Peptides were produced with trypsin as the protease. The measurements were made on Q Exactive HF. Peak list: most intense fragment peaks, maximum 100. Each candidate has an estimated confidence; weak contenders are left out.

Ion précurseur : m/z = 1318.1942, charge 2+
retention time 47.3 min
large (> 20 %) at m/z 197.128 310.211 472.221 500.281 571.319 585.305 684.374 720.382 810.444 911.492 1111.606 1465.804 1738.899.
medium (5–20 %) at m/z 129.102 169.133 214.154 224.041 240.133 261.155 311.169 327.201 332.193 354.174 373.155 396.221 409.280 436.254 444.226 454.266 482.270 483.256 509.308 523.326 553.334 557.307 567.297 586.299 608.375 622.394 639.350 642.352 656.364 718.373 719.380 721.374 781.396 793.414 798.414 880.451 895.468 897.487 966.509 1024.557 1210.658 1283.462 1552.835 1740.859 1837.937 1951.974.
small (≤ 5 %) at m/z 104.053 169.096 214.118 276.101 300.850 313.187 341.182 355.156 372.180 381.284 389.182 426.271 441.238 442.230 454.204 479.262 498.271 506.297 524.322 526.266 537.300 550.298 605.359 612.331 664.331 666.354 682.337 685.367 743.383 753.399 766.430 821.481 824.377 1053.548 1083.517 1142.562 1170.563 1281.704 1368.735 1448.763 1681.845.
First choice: SGMPVLVNVGESPSAVSLTPAAAPAANK
Conf.: 99%
Alternatives: none close
Modified residues: none
Precursor error: +2.0 ppm
Bond coverage: 21 of 27
Measured neutral mass: 2634.374 Da
Matched peaks: M immonium = 104.05 | y1-H2O = 129.10 | internal-PA = 169.10 | internal-PV-CO = 169.13 | internal-PV = 197.13 | internal-VN = 214.12 | internal-PAA = 240.13 | y2 = 261.16 | b3 = 276.10 | internal-PVL = 310.21 | internal-PAAA = 311.17 | internal-VNV = 313.19 | internal-LVN = 327.20 | y3 = 332.19 | internal-TPAA = 341.18 | internal-PAAN = 354.17 | b4 = 373.16 | internal-PVLV = 409.28 | internal-VLVN = 426.27 | internal-PSAVS = 442.23 | a5 = 444.23 | b5-H2O = 454.20 | b5 = 472.22 | internal-PAAAPA = 479.26 | y5-NH3 = 483.26 | y5 = 500.28 | internal-PVLVN = 523.33 | a6 = 557.31 | b6-H2O = 567.30 | y6 = 571.32 | b6 = 585.31 | internal-PVLVNV = 622.39 | y7 = 642.35 | b7-H2O = 666.35 | b7 = 684.37 | b8-NH3 = 781.40 | y9-NH3 = 793.41 | b8 = 798.41 | y9 = 810.44 | b9-NH3 = 880.45 | b9 = 897.49 | y10 = 911.49 | y12 = 1111.61 | b12 = 1170.56 | y13 = 1210.66 | y14 = 1281.70 | y15 = 1368.74 | y16-NH3 = 1448.76 | y16 = 1465.80 | y17 = 1552.84 | y18 = 1681.85 | y19 = 1738.90 | y20 = 1837.94 | y21 = 1951.97